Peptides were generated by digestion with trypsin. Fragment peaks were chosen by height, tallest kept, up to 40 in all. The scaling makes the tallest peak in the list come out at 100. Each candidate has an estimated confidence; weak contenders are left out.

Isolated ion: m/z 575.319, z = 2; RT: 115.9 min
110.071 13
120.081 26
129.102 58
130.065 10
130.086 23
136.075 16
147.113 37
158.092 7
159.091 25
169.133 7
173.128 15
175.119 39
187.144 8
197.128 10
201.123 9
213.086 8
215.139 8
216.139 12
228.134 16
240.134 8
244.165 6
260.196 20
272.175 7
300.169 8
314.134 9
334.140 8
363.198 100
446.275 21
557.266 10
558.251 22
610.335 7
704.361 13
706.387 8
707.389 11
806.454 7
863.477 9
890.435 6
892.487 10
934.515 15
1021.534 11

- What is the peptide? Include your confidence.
  KEEGFLWLK
Match probability: 99%
Competing matches: nothing close

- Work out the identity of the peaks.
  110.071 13 unknown
120.081 26 immonium F
129.102 58 y1-H2O
130.065 10 unknown
130.086 23 y1-NH3
136.075 16 unknown
147.113 37 y1
158.092 7 unknown
159.091 25 immonium W
169.133 7 unknown
173.128 15 unknown
175.119 39 unknown
187.144 8 unknown
197.128 10 unknown
201.123 9 unknown
213.086 8 unknown
215.139 8 unknown
216.139 12 unknown
228.134 16 unknown
240.134 8 b2-H2O
244.165 6 unknown
260.196 20 y2
272.175 7 unknown
300.169 8 unknown
314.134 9 unknown
334.140 8 EGF internal
363.198 100 unknown
446.275 21 y3
557.266 10 unknown
558.251 22 unknown
610.335 7 unknown
704.361 13 b6
706.387 8 unknown
707.389 11 unknown
806.454 7 unknown
863.477 9 unknown
890.435 6 b7
892.487 10 y7
934.515 15 unknown
1021.534 11 y8